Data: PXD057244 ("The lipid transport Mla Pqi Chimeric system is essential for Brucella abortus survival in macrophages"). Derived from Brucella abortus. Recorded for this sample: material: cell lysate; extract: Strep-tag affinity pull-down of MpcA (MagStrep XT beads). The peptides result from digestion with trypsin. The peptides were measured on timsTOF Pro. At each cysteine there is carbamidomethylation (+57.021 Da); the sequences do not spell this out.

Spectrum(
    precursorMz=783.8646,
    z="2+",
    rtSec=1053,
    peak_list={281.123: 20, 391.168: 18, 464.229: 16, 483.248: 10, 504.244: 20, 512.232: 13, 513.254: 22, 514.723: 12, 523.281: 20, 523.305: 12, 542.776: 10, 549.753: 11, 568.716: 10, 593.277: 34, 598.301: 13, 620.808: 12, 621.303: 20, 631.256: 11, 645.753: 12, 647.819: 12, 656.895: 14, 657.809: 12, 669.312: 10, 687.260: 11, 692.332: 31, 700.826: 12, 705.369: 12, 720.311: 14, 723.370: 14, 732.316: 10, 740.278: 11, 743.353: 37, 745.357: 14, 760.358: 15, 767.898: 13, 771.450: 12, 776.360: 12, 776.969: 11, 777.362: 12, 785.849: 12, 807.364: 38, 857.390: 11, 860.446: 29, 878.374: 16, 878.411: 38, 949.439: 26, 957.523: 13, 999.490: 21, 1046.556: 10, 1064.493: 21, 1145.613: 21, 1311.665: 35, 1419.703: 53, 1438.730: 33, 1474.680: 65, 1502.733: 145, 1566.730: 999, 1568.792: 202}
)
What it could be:
- M(+15.99)KDLNAADVEAAM(+15.99)R (prob. 90%)
Modified residues: oxidation on M1 and oxidation on M13
Formula: C62H107N19O24S2
Theoretical neutral mass: 1565.7178 Da
Mass error: -2.0 ppm
Intensity explained: 57%
Bonds covered: 9 of 13
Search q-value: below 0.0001
Protein match: Large ribosomal subunit protein uL11 (rplK, Q57CP4)
Position in protein: 114-127
Species: Brucella abortus
Precursor neutral mass: 1565.715 Da
Assignments:
precursor 1566.730
y13 1419.703
y7 807.364
y8 878.411
b7-NH3 743.353
y5 593.277
y6 692.332
y9 949.439
y10-CH4SO 999.490
b4 504.244
b3 391.168
y4 464.229
b7 760.358
b8-H2O 857.390